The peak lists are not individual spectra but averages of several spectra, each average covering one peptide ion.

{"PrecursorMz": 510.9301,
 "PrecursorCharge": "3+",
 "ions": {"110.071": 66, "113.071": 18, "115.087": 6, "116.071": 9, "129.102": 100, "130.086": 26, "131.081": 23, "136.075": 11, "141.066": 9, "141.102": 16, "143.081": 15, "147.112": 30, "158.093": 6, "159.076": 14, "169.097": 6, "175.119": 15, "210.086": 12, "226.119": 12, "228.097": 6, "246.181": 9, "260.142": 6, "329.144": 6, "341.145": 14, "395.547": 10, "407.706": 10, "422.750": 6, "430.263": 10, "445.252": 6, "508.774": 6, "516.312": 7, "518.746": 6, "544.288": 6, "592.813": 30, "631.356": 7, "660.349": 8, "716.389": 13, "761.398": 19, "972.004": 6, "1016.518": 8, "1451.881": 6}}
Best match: GTSTPAGDKAEAQAVK
Confidence: very high
Other possibilities: none found
Modified residues: none; Formula: C63H107N19O25; Theoretical neutral mass: 1529.7686 Da; Share of listed intensity explained: 54%; Bond coverage: 9 of 15; Organism: Escherichia coli; Residues whose order the peaks leave open: G1-T2, S3-T4, G7-D8, A10-E11, A12-A14
Annotation: [(129.10, "y1-H2O"), (147.11, "y1"), (592.81, "y12++"), (130.09, "y1-NH3"), (131.08, "a2"), (159.08, "b2"), (341.15, "int. PAGD"), (716.39, "y7"), (226.12, "int. PAG"), (246.18, "y2"), (141.07, "b2-H2O"), (1016.52, "y10"), (516.31, "y5"), (422.75, "y8++"), (544.29, "y11++"), (228.10, "b3-H2O"), (329.14, "b4-H2O"), (508.77, "y10++")]

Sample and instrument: Material from Escherichia coli was analysed. Fragmented by HCD.